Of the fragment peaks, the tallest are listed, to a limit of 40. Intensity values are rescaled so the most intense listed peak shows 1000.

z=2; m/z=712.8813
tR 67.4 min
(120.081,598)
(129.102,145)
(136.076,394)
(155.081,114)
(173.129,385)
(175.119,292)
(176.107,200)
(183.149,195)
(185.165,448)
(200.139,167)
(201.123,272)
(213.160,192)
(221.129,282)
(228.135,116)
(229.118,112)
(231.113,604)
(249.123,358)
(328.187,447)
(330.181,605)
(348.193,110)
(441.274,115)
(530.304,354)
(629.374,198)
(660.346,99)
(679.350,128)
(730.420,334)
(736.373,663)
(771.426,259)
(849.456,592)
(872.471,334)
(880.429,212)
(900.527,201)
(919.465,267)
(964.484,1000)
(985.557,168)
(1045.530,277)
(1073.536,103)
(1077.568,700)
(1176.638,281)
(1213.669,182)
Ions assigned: y1+ at 175.119 | y5+ at 679.350 | y6+ at 736.373 | y7+ at 849.456 | y8+ at 964.484 | y9+ at 1077.568 | y10+ at 1176.638 | b2+ at 249.123 | b3+ at 348.193 | b2-H2O+ at 231.113 | b3-H2O+ at 330.181 | a2+ at 221.129 | internal TV-CO at 173.129 | internal VI-CO at 185.165 | internal NL-CO at 200.139 | internal TV at 201.123 | internal VI at 213.160 | internal NL at 228.135 | internal ID at 229.118 | internal VID at 328.187 | Imm-F at 120.081 | Imm-Y at 136.076
Interpretation: FTVIDLGNNLYR
Posterior probability: 0.85
Could also be: FTVIDLGNNIYR (confidence 0.15)
Modified residues: none
Chemical formula: C65H101N17O19
Theoretical neutral mass: 1423.7460 Da
Error: +1.5 ppm
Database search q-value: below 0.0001
Residues whose order the peaks leave open: F1-T2, N8-Y11
Another precursor seems to contribute: FEFRPLEPGYGLTVGNALR/3 at m/z 712.72, with y5+ at 530.304 | y6+ at 629.374 | y7+ at 730.420 | y9+ at 900.527 | b7+ at 919.465 | b9+ at 1073.536

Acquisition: Sampled organism(s): Maribacter sp. MAR_2009_72. Conditions of this sample: strain: MAR_2009_72 (DSM 29384); material: cells; medium: HaHa_100V with 0.3 g/L casamino acids; treatment: galactose; dose: 2 g/L; time: harvest at OD600 0.25. Peptides were generated by digestion with trypsin. How were the spectra acquired? On Q Exactive HF, using HCD.